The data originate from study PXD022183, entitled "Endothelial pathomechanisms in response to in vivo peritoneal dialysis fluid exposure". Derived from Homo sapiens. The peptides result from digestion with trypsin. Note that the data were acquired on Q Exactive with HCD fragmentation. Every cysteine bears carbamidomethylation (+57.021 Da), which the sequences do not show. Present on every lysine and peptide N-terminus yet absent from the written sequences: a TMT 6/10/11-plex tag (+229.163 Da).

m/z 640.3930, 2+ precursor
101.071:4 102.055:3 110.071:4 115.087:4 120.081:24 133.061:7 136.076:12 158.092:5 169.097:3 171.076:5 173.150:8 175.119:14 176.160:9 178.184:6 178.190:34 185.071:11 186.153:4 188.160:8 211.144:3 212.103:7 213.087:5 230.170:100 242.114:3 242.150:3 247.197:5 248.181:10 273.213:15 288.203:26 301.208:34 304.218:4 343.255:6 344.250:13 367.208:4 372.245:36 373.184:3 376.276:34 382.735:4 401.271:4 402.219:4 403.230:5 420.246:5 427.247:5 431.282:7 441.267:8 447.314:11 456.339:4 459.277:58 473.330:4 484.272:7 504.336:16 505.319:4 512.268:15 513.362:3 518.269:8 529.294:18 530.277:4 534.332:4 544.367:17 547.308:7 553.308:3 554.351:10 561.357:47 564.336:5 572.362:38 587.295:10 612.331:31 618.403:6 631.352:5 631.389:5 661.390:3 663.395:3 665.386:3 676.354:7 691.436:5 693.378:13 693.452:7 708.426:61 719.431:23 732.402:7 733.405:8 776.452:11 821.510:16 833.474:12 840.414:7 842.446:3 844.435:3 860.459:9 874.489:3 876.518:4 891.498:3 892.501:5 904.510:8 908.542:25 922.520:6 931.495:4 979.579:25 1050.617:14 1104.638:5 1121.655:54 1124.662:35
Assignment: AASIFGGAK (0.99)
Chemical formula: C53[13C]8H100N12[15N]2O15
Theoretical neutral mass: 1278.7702 Da
Precursor mass error: +1.0 ppm
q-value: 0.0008
Observed mass: 1278.771 Da
Annotated peaks:
* 230.170 = intact tag
* 708.426 = y_5+
* 459.277 = b_3+
* 561.357 = y_4+
* 572.362 = b_4+
* 372.245 = b_2+
* 301.208 = b_1+
* 376.276 = y_1+
* 979.579 = y_8+
* 908.542 = y_7+
* 120.081 = imm(F)
* 719.431 = b_5+
* 544.367 = a_4+
* 504.336 = y_3+
* 821.510 = y_6+
* 273.213 = a_1+
* 344.250 = a_2+
* 833.474 = b_7+
* 776.452 = b_6+
* 447.314 = y_2+
* 554.351 = b_4-H2O+
* 904.510 = b_8+
* 441.267 = b_3-H2O+
* 431.282 = a_3+
* 691.436 = a_5+
* 631.389 = precursor-H2O++
* 876.518 = a_8+